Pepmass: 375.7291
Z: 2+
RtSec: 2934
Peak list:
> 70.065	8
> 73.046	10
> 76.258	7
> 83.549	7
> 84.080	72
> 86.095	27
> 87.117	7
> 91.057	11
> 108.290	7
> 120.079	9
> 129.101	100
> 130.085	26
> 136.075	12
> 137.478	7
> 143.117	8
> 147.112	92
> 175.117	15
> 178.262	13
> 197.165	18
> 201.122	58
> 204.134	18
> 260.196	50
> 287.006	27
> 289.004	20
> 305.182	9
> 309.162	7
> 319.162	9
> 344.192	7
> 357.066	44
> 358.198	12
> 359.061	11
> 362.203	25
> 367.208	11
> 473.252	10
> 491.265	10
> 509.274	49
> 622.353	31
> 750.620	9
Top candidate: KIFGTGK (secure, 99%)
Chemical formula: C35H59N9O9 | Precursor error: +0.1 ppm | Share of listed intensity explained: 54% | Bond coverage: 6 of 6 | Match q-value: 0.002 | Measured neutral mass: 749.444 Da
Fragment matches: 84.08 [imm K-NH3], 86.10 [imm L/I], 120.08 [imm F], 129.10 [y1-H2O], 130.09 [y1-NH3], 147.11 [y1], 204.13 [y2], 305.18 [y3], 344.19 [y4-H2O], 362.20 [y4], 491.27 [y5-H2O], 509.27 [y5], 622.35 [y6]

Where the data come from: Sample conditions: organism: Saccharomyces cerevisiae. Enzyme: trypsin. The spectra were recorded with HCD fragmentation.